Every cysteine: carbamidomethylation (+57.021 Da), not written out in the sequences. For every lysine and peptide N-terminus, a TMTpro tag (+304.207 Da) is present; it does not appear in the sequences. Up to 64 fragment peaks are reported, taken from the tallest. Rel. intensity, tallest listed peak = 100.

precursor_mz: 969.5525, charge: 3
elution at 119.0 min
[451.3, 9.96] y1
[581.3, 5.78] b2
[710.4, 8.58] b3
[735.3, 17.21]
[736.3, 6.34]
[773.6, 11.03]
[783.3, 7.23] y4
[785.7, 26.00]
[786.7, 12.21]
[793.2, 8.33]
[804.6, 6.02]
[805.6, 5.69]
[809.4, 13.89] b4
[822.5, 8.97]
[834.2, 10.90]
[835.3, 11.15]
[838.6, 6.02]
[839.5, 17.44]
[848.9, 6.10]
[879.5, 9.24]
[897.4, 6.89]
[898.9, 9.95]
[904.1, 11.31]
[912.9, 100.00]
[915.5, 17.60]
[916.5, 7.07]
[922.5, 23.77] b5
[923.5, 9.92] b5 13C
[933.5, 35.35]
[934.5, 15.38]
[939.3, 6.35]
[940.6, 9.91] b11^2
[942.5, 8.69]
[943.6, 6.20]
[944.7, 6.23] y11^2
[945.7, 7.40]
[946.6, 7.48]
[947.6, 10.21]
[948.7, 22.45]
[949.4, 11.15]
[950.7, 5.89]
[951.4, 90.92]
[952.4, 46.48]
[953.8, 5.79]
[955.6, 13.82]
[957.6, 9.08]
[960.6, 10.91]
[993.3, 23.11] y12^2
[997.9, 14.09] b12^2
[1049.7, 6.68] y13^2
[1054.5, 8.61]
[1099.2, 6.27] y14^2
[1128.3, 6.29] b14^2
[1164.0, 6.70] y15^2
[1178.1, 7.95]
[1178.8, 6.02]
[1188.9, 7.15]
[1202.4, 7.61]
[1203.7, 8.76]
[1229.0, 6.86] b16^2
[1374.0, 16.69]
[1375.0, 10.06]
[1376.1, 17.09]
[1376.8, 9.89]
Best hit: YLEVIPLSDIKDEMSNK, probability 0.99
PTMs: only the fixed ones
Calculated monoisotopic mass: 2905.6292 Da
Error: +2.2 ppm
Intensity explained: 18%
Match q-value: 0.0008
Source protein: Microtubule-actin crosslinking factor 1 (Macf1, M9MMM9)
Precursor neutral mass: 2905.636 Da
Order not shown by the fragments: Y1-L2, L7-K11, S15-N16

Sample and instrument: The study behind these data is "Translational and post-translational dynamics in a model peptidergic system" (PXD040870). The origin of the sample is Rattus norvegicus. The sample: strain: Sprague Dawley; material: supraoptic nucleus (neuronal cell bodies); group: treatments mixed within TMT plex: control and 48 h water deprivation; fraction: 13. Proteolysis was carried out with trypsin. MS instrument: Orbitrap Fusion Lumos | fragmentation: CID. Fragments were measured at unit resolution, so match them within 0.5 m/z.